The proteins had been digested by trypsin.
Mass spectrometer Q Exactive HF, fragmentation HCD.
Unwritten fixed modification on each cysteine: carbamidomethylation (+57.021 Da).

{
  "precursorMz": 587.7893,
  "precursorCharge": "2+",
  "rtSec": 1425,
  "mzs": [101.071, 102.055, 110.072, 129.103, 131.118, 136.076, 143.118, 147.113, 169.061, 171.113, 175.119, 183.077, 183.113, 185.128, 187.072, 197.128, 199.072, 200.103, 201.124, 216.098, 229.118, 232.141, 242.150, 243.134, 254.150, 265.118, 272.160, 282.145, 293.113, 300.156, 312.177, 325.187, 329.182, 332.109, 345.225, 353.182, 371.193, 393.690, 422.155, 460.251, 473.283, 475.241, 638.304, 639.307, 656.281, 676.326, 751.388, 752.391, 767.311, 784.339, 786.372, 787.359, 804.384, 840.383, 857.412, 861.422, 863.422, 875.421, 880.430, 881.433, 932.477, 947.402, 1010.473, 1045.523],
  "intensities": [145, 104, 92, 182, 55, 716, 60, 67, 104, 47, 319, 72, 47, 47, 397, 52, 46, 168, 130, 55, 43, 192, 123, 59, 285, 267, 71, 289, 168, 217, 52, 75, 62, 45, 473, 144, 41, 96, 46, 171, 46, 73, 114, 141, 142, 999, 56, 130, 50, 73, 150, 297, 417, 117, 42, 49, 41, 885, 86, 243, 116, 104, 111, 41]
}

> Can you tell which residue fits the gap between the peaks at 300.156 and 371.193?
They sit 71.037 apart, and that matches alanine (A) (residue mass 71.037).

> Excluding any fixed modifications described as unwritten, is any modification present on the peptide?
No, none to report.

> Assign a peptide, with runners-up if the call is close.
EGIAQSEDIGR 99%

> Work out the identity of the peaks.
676.326 [y6] | 875.421 [y8] | 345.225 [y3] | 804.384 [y7] | 187.072 [b2] | 175.119 [y1] | 787.359 [y7-NH3] | 282.145 [b3-H2O] | 300.156 [b3] | 232.141 [y2] | 460.251 [y4] | 200.103 [int. AQ] | 786.372 [y7-H2O] | 101.071 [Q immonium] | 353.182 [b4-H2O] | 201.124 [int. DI-CO] | 242.150 [int. GIA] | 169.061 [b2-H2O] | 102.055 [a1] | 393.690 [y7-H2O^2] | 272.160 [a3] | 143.118 [int. GI-CO] | 216.098 [int. QS] | 171.113 [int. GI] | 185.128 [int. IA] | 332.109 [int. SED] | 229.118 [int. DI] | 857.412 [y8-H2O] | 1045.523 [y10] | 371.193 [b4]

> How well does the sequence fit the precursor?
By calculation the m/z is 587.7886, which means an error of +1.2 ppm.